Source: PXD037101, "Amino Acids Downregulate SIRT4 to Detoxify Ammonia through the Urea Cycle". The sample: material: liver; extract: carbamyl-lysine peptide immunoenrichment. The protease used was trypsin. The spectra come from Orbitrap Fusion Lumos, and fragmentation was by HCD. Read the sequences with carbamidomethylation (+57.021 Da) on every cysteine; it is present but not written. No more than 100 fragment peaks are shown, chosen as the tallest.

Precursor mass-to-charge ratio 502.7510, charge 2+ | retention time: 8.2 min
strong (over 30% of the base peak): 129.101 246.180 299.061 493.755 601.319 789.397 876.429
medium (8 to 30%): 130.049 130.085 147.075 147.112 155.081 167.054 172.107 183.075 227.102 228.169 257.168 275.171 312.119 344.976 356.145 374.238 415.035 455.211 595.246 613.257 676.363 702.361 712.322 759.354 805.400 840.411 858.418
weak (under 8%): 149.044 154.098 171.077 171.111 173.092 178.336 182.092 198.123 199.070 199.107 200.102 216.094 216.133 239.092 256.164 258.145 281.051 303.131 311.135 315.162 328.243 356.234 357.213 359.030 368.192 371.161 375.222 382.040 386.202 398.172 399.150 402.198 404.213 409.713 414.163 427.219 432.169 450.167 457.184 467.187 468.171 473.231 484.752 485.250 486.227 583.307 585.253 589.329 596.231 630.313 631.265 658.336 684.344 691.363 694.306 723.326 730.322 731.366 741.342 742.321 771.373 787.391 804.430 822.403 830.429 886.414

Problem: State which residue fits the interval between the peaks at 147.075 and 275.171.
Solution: The separation is 128.096, consistent with lysine (K) at residue mass 128.095.

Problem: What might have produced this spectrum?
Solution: QAESSQVKQ
Est. probability: 90%
Other possibilities: none

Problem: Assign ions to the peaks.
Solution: y1 at 147.075 | y2 at 275.171 | y3 at 374.238 | y5 at 589.329 | y6 at 676.363 | y7 at 805.400 | y8 at 876.429 | b2 at 200.102 | b6 at 631.265 | b7 at 730.322 | b8 at 858.418 | y1-NH3 at 130.049 | y2-NH3 at 258.145 | y3-NH3 at 357.213 | y7-H2O at 787.391 | b2-H2O at 182.092 | b2-NH3 at 183.075 | b3-H2O at 311.135 | b3-NH3 at 312.119 | b4-NH3 at 399.150 | b6-H2O at 613.257 | b7-H2O at 712.322 | b8-H2O at 840.411 | a2 at 172.107 | a8 at 830.429 | internal SSQ at 303.131 | internal SSQV at 402.198 | internal ESSQ at 432.169

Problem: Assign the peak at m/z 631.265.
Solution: The ion b6 gives the peak at m/z 631.265; it corresponds to the first 6 residues (QAESSQ), charge 1+.

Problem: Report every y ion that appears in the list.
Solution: y1, y2, y3, y5, y6, y7 and y8.

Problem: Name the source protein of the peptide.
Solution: Kininogen 2 (Kng2, A0A338P699), residues 129 to 137.

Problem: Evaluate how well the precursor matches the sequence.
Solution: Expected m/z 502.7540; deviation -6.0 ppm.